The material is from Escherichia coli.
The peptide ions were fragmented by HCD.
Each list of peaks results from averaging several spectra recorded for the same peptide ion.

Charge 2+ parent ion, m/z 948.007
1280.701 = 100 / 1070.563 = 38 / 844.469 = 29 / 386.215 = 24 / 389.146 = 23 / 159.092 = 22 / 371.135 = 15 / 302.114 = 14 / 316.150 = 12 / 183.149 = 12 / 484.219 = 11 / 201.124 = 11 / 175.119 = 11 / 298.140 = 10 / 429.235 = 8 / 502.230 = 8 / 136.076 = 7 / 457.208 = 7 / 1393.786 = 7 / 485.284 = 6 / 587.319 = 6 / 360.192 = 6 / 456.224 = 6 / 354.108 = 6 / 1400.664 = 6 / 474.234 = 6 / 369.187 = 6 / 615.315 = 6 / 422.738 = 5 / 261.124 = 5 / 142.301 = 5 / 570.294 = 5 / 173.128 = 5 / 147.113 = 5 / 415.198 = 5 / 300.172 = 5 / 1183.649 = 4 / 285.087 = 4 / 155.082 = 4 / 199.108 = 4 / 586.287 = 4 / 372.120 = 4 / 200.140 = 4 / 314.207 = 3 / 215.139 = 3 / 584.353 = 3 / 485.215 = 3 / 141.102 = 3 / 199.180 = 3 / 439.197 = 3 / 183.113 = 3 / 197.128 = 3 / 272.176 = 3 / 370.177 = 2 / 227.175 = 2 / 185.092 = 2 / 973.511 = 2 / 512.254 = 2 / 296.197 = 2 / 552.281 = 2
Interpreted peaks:
y1	175.119
y4	386.215
y5	485.284
y6	584.353
y8	844.469
y8++	422.738
y9	973.511
y10	1070.563
y11	1183.649
y12	1280.701
y13	1393.786
b2	302.114
b3	389.146
b4	502.230
b5	615.315
y4-NH3	369.187
b3-H2O	371.135
b4-H2O	484.219
a4	474.234
a5	587.319
internal PG	155.082
internal SL-CO	173.128
internal SL-H2O	183.113
internal VP	197.128
internal LL-CO	199.180
internal SL	201.124
internal LL	227.175
internal PY	261.124
internal VVP	296.197
internal DSL-H2O	298.140
internal SLL	314.207
internal DSL	316.150
internal PYV	360.192
internal DSLL	429.235
internal PEPYV	586.287
imm. Y	136.076
imm. W	159.092
b4-H2O iso1	485.215
Possible identities:
  WDSLLPLPEPYVVPGGR (99%)
PTMs: none | Chemical formula: C90H135N21O24 | Protein match: Periplasmic trehalase (treA, P13482) | Residues: 136-152